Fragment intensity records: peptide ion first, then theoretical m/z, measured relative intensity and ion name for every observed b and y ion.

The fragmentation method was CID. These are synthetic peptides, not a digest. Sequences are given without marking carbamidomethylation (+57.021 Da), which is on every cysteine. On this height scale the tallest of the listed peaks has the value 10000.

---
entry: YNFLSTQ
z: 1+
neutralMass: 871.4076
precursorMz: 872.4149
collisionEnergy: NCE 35
peak_list:
  248.124: 300  # y2
  278.114: 1700  # b2
  335.156: 1000  # y3
  425.182: 6001  # b3
  448.240: 1899  # y4
  538.266: 10000  # b4
  595.309: 8101  # y5
  625.298: 6499  # b5
  709.352: 3701  # y6
  726.346: 7598  # b6

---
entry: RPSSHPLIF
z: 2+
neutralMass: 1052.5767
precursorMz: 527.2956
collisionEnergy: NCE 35
peak_list:
  279.170: 700  # y2
  283.146: 200  # b5^2+
  331.672: 600  # b6^2+
  388.214: 7202  # b7^2+
  444.756: 10000  # b8^2+
  489.307: 1400  # y4
  565.284: 3401  # b5
  775.421: 1300  # b7

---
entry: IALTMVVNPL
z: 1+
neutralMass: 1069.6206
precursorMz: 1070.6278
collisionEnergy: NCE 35
peak_list:
  399.260: 200  # b4
  530.301: 300  # b5
  541.334: 200  # y5
  629.369: 2000  # b6
  672.375: 300  # y6
  728.438: 2500  # b7
  773.423: 300  # y7
  842.480: 10000  # b8
  886.507: 200  # y8
  939.533: 1100  # b9

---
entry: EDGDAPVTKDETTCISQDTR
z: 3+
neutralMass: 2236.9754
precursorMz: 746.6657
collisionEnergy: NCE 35
peak_list:
  245.077: 500  # b2
  276.167: 1500  # y2
  302.098: 200  # b3
  303.646: 100  # y5^2+
  360.188: 200  # y6^2+
  391.194: 1000  # y3
  417.125: 500  # b4
  440.203: 700  # y7^2+
  488.162: 1200  # b5
  490.727: 400  # y8^2+
  514.730: 100  # b10^2+
  519.252: 1899  # y4
  541.251: 900  # y9^2+
  579.251: 300  # b11^2+
  585.215: 500  # b6
  605.772: 400  # y10^2+
  606.284: 7002  # y5
  629.775: 400  # b12^2+
  663.286: 1200  # y11^2+
  680.299: 800  # b13^2+
  684.284: 800  # b7
  719.368: 5200  # y6
  727.333: 900  # y12^2+
  760.315: 400  # b14^2+
  777.857: 1200  # y13^2+
  785.331: 400  # b8
  816.857: 1400  # b15^2+
  827.391: 400  # y14^2+
  860.373: 500  # b16^2+
  875.917: 10000  # y15^2+
  879.399: 2400  # y7
  911.436: 1500  # y16^2+
  913.426: 300  # b9
  924.402: 900  # b17^2+
  968.949: 300  # y17^2+
  980.447: 1000  # y8
  981.915: 1300  # b18^2+
  997.460: 1500  # y18^2+
  1028.453: 200  # b10
  1032.439: 600  # b19^2+
  1054.974: 200  # y19^2+
  1081.494: 200  # y9
  1157.496: 300  # b11
  1258.543: 400  # b12
  1325.564: 100  # y11
  1359.591: 200  # b13

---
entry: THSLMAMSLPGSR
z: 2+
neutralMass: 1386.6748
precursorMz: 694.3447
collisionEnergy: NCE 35
peak_list:
  239.114: 2700  # b2
  262.151: 300  # y2
  319.172: 100  # y3
  326.146: 800  # b3
  374.195: 200  # y7^2+
  409.713: 200  # y8^2+
  416.225: 8198  # y4
  430.194: 100  # b8^2+
  439.230: 800  # b4
  529.309: 2700  # y5
  535.262: 400  # b10^2+
  563.773: 600  # b11^2+
  570.270: 2600  # b5
  607.289: 400  # b12^2+
  616.341: 4399  # y6
  641.308: 3401  # b6
  643.821: 1400  # y12^2+
  747.382: 4199  # y7
  772.348: 2500  # b7
  818.419: 6001  # y8
  859.380: 2100  # b8
  949.459: 3601  # y9
  972.464: 4500  # b9
  1062.543: 3301  # y10
  1069.517: 200  # b10
  1126.538: 200  # b11
  1149.575: 10000  # y11
  1213.570: 500  # b12

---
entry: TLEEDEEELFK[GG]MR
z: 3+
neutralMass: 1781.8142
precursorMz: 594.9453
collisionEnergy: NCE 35
peak_list:
  215.139: 600  # b2
  306.159: 300  # y2
  344.182: 200  # b3
  348.187: 300  # y4^2+
  404.729: 200  # y5^2+
  548.297: 700  # y3
  655.806: 400  # y9^2+
  695.366: 800  # y4
  720.327: 1000  # y10^2+
  784.849: 10000  # y11^2+
  808.450: 300  # y5
  841.391: 300  # y12^2+
  846.336: 100  # b7
  975.379: 300  # b8
  1088.463: 100  # b9

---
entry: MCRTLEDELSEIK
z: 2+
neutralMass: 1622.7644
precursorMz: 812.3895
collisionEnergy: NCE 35
peak_list:
  260.197: 1100  # y2
  389.239: 400  # y3
  448.180: 700  # b3
  453.694: 300  # b7^2+
  476.271: 1200  # y4
  518.215: 600  # b8^2+
  538.280: 100  # y9^2+
  549.227: 300  # b4
  574.757: 600  # b9^2+
  589.356: 2300  # y5
  618.273: 600  # b10^2+
  662.311: 900  # b5
  666.854: 600  # y11^2+
  682.795: 600  # b11^2+
  718.398: 4900  # y6
  739.337: 300  # b12^2+
  746.869: 600  # y12^2+
  791.354: 6602  # b6
  833.425: 1899  # y7
  906.381: 7598  # b7
  962.468: 700  # y8
  1035.423: 4099  # b8
  1075.552: 500  # y9
  1148.507: 3201  # b9
  1176.599: 900  # y10
  1235.539: 1100  # b10
  1332.701: 100  # y11
  1364.582: 10000  # b11
  1477.666: 3999  # b12

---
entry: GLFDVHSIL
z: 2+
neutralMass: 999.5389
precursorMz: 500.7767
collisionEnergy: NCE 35
peak_list:
  171.113: 1300  # b2
  245.186: 200  # y2
  318.181: 1000  # b3
  332.218: 100  # y3
  342.190: 100  # y6^2+
  415.724: 7002  # y7^2+
  433.208: 800  # b4
  435.229: 6201  # b8^2+
  469.277: 1100  # y4
  472.266: 500  # y8^2+
  532.277: 500  # b5
  568.345: 800  # y5
  669.336: 500  # b6
  683.372: 3101  # y6
  756.367: 300  # b7
  830.441: 6099  # y7
  869.452: 10000  # b8

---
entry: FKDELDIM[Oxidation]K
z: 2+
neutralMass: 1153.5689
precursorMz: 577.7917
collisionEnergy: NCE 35
peak_list:
  260.624: 247  # b4^2+
  276.171: 3086  # b2
  294.148: 741  # y2
  391.198: 1111  # b3
  407.232: 2593  # y3
  504.258: 2839  # y8^2+
  504.739: 988  # b8^2+
  520.240: 741  # b4
  522.259: 1357  # y4
  633.324: 741  # b5
  635.343: 1357  # y5
  748.351: 2469  # b6
  764.386: 1605  # y6
  861.435: 988  # b7
  879.413: 10000  # y7
  1007.508: 123  # y8
  1008.471: 864  # b8

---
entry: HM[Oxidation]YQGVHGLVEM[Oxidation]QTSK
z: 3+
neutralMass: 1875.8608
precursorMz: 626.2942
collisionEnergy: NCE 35
peak_list:
  285.102: 1000  # b2
  435.190: 7998  # b7^2+
  463.701: 7002  # b8^2+
  520.243: 6001  # b9^2+
  569.777: 3999  # b10^2+
  573.285: 7998  # y10^2+
  576.224: 2000  # b4
  610.286: 3000  # y5
  707.816: 1000  # b12^2+
  732.313: 6001  # b6
  739.329: 5000  # y6
  771.845: 2000  # b13^2+
  796.891: 8999  # y14^2+
  822.369: 3000  # b14^2+
  838.398: 10000  # y7
  865.885: 1000  # b15^2+
  870.408: 10000  # y15^2+
  951.482: 2000  # y8
  1008.503: 6001  # y9